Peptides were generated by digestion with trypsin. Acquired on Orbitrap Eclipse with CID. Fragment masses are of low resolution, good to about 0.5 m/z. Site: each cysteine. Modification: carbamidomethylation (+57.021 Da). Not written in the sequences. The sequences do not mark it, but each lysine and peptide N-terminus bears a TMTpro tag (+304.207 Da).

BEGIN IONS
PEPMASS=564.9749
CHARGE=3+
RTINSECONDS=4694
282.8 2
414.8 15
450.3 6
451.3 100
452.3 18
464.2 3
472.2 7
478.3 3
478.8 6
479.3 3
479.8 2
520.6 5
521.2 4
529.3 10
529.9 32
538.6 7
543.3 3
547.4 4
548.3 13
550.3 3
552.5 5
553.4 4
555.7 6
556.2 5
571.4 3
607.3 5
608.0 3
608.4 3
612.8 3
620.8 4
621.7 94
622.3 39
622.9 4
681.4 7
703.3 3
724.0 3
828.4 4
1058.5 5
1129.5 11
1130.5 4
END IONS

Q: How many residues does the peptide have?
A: The peptide has 9 residues.

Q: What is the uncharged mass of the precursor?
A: In daltons, 1691.903, from (m/z − 1.00728) × 3.

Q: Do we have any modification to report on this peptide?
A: No reportable modification.

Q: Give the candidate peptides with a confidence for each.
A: FNDFDDAIK
ID confidence: secure, 99%

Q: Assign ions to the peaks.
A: 451.3 is y1, 282.8 is y2^2, 681.4 is b3, 828.4 is b4, 414.8 is b4^2, 472.2 is b5^2, 1058.5 is b6, 529.9 is b6^2, 1129.5 is b7, 622.3 is b8^2, 547.4 is y2-NH3, 548.3 is b2-H2O, 1130.5 is b7 iso1

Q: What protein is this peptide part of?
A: Aldehyde dehydrogenase (KY5_0560, A0A291Q245), residues 414 to 422.